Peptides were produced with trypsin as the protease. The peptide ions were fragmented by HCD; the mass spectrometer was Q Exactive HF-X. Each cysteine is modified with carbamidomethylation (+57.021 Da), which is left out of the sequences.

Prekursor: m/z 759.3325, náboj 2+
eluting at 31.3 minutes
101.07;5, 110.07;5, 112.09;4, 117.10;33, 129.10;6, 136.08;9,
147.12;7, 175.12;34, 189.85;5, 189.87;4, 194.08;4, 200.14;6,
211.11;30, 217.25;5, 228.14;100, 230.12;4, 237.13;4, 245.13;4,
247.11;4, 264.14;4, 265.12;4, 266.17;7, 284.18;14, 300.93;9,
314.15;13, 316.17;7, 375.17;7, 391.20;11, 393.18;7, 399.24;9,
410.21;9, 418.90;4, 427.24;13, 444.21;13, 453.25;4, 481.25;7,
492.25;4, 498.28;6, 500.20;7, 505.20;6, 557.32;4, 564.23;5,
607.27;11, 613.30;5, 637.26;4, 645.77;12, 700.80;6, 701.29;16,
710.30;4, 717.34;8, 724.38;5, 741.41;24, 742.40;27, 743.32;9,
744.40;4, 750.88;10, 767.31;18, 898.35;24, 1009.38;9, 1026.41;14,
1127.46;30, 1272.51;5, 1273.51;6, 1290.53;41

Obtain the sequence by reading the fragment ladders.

From precursor m/z 759.3325 and charge 2+, the neutral mass comes to 1516.650 Da.

Take water plus a proton (19.018) as the start and read the y series from the C-terminus:
y1 147.12: +128.10 = K
y2 284.18: +137.06 = H
y3 444.21: +160.03 = C(+57.02)
y4 607.27: +163.06 = Y
y5 767.31: +160.04 = C(+57.02)
y6 898.35: +131.04 = M
y7 1026.41: +128.06 = Q
y8 1127.46: +101.05 = T
y9 1290.53: +163.07 = Y
Remaining mass between the last y ion and MH+: 227.13 = a gap, perhaps A + R, or L/I + N, or Q + V

Starting from a proton (1.007), the b series reads from the N-terminus:
b2 228.14: +227.13 = a gap, perhaps A + R, or L/I + N, or Q + V
b3 391.20: +163.06 = Y
b4 492.25: +101.05 = T

Partial sequence: <gap 227.13>YTQMCYCHK.

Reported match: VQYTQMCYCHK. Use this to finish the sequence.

Gap 227.13 -> VQ (227.127)
The peptide's calculated mass is 1516.626 Da.

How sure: very high
Ions assigned:
ion	m/z
imm(Q)	101.07
imm(H)	110.07
y1-H2O+	129.10
imm(Y)	136.08
y1+	147.12
a2+	200.14
b2-NH3+	211.11
b2+	228.14
int. TQ	230.12
int. YT-CO	237.13
int. YT-H2O	247.11
int. YT	265.12
y2-H2O+	266.17
y2+	284.18
int. QYT-H2O	375.17
b3+	391.20
int. QYT	393.18
y3+	444.21
b4+	492.25
y7-NH3++	505.20
y8++	564.23
y4+	607.27
y9-NH3++	637.26
y9++	645.77
y10-H2O++	700.80
y10-NH3++	701.29
y5+	767.31
y6+	898.35
y7-NH3+	1009.38
y7+	1026.41
y8+	1127.46
y9-H2O+	1272.51
y9-NH3+	1273.51
y9+	1290.53